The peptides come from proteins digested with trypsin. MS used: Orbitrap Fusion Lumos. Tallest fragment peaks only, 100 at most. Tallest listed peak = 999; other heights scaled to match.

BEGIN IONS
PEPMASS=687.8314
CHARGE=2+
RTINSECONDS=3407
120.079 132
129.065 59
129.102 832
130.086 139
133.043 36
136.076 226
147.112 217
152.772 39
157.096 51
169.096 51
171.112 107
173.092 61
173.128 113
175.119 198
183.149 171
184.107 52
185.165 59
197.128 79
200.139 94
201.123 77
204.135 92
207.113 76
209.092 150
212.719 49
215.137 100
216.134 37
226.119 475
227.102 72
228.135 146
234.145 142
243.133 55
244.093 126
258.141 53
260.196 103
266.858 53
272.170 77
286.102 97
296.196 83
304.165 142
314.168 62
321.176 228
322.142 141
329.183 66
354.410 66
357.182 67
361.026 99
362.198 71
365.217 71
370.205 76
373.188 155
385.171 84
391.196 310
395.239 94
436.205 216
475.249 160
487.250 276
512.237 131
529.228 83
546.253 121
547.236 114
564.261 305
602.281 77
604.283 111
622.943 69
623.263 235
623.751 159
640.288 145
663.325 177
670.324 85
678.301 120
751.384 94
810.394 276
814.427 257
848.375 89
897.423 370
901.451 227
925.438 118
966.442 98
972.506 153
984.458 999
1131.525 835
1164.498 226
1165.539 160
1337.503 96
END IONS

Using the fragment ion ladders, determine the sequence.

With m/z 687.8314 and charge 2+, the precursor has a neutral mass of 1373.648 Da.

y ions read from the C-terminal end; the starting point is water plus a proton (19.018):
y1 147.112: +128.094 = K
y2 234.145: +87.033 = S
y3 321.176: +87.031 = S
y4 436.205: +115.029 = D
y5 564.261: +128.056 = Q
y6 663.325: +99.064 = V
y7 810.394: +147.069 = F
y8 897.423: +87.029 = S
y9 984.458: +87.035 = S
y10 1131.525: +147.067 = F
Final y -> MH+: 243.13 = a gap that could be D + K, or R + S

Reading, N- to C-terminus: [gap 243.13]FSSFVQDSSK (unresolved stretches are given as masses).

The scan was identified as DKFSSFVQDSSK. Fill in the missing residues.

DK accounts for the 243.13 gap (calc. 243.122).
The peptide's calculated mass is 1373.646 Da.

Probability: 99%
Assigned peaks: imm. F at 120.079, y_1-H2O at 129.102, y_1-NH3 at 130.086, y_1 at 147.112, internal VQ-CO at 200.139, a_2 at 216.134, b_2-H2O at 226.119, b_2-NH3 at 227.102, internal VQ at 228.135, y_2 at 234.145, internal QD at 244.093, y_3 at 321.176, b_3-H2O at 373.188, b_3 at 391.196, y_4 at 436.205, y_5-H2O at 546.253, y_5-NH3 at 547.236, y_5 at 564.261, y_6 at 663.325, y_7 at 810.394, y_8 at 897.423, y_9-H2O at 966.442, y_9 at 984.458, y_10 at 1131.525